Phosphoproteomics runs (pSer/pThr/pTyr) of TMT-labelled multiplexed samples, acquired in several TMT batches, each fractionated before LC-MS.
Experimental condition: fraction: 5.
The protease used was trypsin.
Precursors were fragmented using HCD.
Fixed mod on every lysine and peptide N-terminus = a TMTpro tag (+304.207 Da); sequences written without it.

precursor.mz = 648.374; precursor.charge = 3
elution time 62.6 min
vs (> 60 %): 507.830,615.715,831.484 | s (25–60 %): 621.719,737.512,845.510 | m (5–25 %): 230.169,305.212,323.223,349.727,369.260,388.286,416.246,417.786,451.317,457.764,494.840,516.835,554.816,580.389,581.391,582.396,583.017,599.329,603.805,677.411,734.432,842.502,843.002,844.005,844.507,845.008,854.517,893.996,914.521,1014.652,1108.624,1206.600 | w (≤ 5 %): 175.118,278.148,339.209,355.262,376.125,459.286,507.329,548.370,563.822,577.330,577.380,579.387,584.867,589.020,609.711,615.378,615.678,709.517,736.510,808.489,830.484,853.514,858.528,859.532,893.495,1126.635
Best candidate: KPPT[+79.9663]PGPEK
Certainty: 99%
Also possible: none found
Molecular formula: C67[13C]21H147N14[15N]6O25P | Theoretical neutral mass: 1942.1111 Da | Intensity explained: 63% | Backbone bonds with an ion: 6 of 8 | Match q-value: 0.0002 | Neutral mass: 1942.100 Da | Order taken from the database: P3-T4, P7-E8
Identified fragments: parent-H3PO4+++ at 615.72; b4-H3PO4++ at 507.83; y5 at 831.48; b1 at 737.51; b1++ at 369.26; y3 at 677.41; y1 at 451.32; y8-H3PO4++ at 554.82; y6-H3PO4 at 914.52; y8-H3PO4 at 1108.62; y8++ at 603.81; y4 at 734.43; y6-H3PO4++ at 457.76; intact tag at 305.21; b2++ at 417.79; y5++ at 416.25; y8 at 1206.60; b4-H3PO4 at 1014.65; b6-H3PO4++ at 584.87; a1 at 709.52; internal PPT[+79.9663] at 376.13; y3++ at 339.21